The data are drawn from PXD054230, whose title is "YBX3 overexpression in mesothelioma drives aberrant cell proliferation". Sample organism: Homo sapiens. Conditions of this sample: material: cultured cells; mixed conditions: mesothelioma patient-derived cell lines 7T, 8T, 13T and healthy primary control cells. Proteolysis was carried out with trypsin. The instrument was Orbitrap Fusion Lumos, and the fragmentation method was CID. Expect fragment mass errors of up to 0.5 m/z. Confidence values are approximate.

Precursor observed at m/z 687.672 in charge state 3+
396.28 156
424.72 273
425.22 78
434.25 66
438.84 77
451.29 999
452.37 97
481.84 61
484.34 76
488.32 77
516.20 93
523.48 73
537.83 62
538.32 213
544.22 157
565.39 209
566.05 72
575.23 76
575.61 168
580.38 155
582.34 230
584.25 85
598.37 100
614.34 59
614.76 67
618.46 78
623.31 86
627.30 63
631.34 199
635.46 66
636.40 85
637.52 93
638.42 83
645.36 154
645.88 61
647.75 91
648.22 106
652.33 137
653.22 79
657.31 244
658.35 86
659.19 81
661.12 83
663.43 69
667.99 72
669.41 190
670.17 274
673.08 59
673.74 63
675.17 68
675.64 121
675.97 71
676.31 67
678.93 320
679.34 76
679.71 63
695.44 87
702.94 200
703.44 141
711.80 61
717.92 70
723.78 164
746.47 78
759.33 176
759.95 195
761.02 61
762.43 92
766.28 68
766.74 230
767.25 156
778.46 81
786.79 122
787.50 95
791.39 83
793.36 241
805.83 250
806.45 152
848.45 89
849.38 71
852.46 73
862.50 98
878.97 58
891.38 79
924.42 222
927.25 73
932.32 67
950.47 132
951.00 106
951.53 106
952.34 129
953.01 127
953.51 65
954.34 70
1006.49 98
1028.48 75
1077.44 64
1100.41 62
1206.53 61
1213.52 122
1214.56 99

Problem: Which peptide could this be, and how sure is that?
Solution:
- [Acetyl]-AEDWLDC[Carbamidomethyl]PALGPGWK[TMTpro] [firm, 99%]

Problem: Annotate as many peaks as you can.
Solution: y1+ = 451.29, b14++ = 805.83, b5+ = 657.31, y8++ = 565.39, y10++ = 702.94, y11++ = 759.33, b4+ = 544.22, y9++ = 645.36, b10+ = 1213.52, b10+ 13C = 1214.56, y1+ 13C = 452.37, y2+ = 637.52, y5+ = 848.45, b5+ 13C = 658.35, y4+ = 791.39, y12++ = 852.46, b7+ = 932.32, b9+ = 1100.41

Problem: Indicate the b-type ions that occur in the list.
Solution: b4, b5, b7, b9, b10 and b14.

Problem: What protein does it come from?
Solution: Methyl-CpG-binding domain protein 1 (MBD1, Q9UIS9), residues 2 to 16.

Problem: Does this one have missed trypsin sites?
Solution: No.